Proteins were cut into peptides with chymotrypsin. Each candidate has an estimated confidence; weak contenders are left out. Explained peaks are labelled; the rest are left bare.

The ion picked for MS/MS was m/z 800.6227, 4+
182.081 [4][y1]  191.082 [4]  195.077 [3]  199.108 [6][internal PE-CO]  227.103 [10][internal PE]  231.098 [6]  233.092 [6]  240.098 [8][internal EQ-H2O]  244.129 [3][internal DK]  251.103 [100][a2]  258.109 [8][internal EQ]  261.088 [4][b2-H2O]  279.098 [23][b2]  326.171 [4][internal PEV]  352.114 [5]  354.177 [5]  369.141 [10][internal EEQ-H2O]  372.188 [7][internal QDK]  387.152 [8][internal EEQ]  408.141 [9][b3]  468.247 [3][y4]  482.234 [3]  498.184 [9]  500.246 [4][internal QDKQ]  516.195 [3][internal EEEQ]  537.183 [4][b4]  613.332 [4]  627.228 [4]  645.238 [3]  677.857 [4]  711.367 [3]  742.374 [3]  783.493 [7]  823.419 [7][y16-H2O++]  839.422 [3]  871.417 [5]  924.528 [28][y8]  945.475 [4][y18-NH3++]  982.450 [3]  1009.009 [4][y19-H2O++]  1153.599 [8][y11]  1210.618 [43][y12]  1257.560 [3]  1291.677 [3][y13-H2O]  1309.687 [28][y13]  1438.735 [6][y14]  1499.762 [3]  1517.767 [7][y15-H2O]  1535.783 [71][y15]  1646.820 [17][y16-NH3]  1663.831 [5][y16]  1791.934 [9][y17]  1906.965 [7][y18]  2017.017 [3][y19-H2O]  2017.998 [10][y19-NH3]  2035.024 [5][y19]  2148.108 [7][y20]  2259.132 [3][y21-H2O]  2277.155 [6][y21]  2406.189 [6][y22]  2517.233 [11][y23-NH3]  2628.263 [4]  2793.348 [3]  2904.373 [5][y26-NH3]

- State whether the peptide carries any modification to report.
  Modifications to report: none.

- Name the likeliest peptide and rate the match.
  DYEEEQEEIQDKQPEVGGGDARKTKGTY
Assignment confidence: confident, 99%

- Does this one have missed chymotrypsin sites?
  It contains 1, located after Y2.

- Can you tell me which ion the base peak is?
  The peak at m/z 251.103 comes from a2, that is, the first 2 residues (DY), charge 1+, minus CO.